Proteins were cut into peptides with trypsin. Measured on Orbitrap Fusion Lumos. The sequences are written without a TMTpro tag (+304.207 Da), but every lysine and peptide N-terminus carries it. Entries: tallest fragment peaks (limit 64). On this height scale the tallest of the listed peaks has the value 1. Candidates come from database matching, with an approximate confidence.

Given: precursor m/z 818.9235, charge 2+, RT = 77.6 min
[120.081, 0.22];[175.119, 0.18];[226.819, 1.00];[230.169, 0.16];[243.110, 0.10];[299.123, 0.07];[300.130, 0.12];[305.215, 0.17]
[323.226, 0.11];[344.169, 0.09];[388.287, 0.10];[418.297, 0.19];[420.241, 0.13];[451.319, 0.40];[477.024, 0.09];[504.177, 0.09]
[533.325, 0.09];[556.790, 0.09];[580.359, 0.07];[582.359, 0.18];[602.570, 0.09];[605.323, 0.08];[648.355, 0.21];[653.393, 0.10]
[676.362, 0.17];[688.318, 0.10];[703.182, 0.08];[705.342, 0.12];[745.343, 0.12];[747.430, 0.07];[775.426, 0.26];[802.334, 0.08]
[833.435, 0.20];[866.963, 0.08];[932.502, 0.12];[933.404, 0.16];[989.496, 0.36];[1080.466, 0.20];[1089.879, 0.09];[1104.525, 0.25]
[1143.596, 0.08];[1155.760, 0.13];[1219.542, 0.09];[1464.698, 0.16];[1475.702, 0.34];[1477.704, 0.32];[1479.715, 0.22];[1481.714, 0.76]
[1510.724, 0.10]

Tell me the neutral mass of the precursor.
By the relation M = (m/z − 1.00728) × 2, M is 1635.832 Da.

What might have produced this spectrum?
LDDNAVWTGWR
Confidence: very high, 99%

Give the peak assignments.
{"y1": 175.119, "intact tag": 305.215, "y2-NH3": 344.169, "b1": 418.297, "b2": 533.325, "b3": 648.355, "y5-NH3": 688.318, "y5": 705.342, "b5": 833.435, "b6": 932.502, "y8": 989.496, "y9": 1104.525, "y10": 1219.542}